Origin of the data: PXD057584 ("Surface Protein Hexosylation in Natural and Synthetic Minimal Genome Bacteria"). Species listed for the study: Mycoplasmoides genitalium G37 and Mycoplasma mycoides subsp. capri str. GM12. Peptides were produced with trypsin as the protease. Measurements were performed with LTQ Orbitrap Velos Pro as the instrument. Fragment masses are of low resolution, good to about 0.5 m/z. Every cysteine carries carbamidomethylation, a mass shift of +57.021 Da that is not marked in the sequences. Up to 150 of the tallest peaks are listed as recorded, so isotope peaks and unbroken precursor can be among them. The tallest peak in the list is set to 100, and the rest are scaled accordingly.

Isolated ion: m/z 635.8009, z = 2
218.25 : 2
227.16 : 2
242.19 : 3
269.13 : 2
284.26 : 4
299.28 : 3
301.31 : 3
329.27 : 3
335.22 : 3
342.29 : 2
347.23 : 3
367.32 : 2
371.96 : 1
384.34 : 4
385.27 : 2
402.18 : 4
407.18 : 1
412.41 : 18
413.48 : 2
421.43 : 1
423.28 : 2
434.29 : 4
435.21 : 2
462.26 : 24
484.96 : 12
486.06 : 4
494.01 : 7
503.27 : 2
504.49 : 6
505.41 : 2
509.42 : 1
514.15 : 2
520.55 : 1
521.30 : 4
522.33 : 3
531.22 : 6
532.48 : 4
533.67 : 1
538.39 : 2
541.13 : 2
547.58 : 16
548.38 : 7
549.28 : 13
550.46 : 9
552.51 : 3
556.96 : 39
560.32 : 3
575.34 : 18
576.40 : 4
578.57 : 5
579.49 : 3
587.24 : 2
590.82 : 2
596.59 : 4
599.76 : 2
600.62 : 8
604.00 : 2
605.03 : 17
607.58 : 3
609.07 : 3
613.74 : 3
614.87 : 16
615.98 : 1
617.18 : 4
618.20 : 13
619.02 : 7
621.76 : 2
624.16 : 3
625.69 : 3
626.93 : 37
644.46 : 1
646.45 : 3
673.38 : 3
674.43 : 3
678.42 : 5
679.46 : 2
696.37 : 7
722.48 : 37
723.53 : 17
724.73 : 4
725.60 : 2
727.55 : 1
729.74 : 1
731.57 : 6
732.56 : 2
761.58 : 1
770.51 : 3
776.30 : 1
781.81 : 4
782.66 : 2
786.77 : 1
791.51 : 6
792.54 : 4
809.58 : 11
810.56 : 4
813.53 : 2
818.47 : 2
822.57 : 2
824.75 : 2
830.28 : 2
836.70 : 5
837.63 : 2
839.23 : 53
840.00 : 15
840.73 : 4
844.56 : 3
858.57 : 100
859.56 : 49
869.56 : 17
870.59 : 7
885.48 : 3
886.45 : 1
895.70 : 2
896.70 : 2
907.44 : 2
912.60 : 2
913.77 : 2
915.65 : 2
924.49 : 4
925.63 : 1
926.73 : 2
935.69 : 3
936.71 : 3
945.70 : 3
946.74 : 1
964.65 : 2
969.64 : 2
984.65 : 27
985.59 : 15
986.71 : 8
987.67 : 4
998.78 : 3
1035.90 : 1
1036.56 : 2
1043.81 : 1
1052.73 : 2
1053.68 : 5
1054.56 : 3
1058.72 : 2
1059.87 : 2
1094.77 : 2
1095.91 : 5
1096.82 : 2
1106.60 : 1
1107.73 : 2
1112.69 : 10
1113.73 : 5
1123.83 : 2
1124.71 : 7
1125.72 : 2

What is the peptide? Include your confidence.
GTQDFFLDEAK
Certainty: 99%
Alternatives: none found

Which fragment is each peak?
218.25 y2, 269.13 b3-H2O, 329.27 y3-H2O, 347.23 y3, 384.34 b4-H2O, 402.18 b4, 462.26 y4, 531.22 b5-H2O, 549.28 b5, 556.96 y9 2+, 575.34 y5, 576.40 y5 isotope, 626.93 prec-H2O 2+, 678.42 b6-H2O, 696.37 b6, 722.48 y6, 723.53 y6 isotope, 791.51 b7-H2O, 809.58 b7, 810.56 b7 isotope, 869.56 y7, 870.59 y7 isotope, 924.49 b8, 925.63 b8 isotope, 984.65 y8, 985.59 y8 isotope, 1036.56 b9-NH3, 1053.68 b9, 1054.56 b9 isotope, 1112.69 y9, 1113.73 y9 isotope, 1124.71 b10, 1125.72 b10 isotope

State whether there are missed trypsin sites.
None.